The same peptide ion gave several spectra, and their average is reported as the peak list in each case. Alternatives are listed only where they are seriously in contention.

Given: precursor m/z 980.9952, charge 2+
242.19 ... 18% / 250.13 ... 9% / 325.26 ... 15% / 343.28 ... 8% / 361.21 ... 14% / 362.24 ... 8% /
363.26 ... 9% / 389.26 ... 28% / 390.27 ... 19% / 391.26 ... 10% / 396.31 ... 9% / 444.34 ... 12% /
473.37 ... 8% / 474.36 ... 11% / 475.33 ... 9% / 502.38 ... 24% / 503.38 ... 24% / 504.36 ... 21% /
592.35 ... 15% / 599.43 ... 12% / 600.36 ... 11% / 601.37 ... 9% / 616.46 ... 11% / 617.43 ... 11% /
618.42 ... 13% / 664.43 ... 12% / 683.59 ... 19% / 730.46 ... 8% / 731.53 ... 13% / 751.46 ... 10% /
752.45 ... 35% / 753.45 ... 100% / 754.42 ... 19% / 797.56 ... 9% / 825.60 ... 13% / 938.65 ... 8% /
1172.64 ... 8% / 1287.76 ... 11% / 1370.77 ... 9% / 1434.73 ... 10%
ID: IQTAIM(+15.99)DC(+57.02)SQNPLNIVK [strong]
Chemical formula: C82H141N23O28S2
Order not fixed by the main ion series: I1-Q2, A4-I5, C8-Q10, P12-L13, N14-K17
Peaks accounted for: 473.37 y4 | 683.59 y6 | 797.56 y7 | 1172.64 y10 | 1287.76 y11 | 1434.73 y12 | 242.19 b2 | 343.28 b3 | 325.26 b3-H2O | 396.31 b4-H2O

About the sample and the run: This one is from Zea mays. Which fragmentation method? HCD. MS2 resolution: low (0.5 m/z tolerance).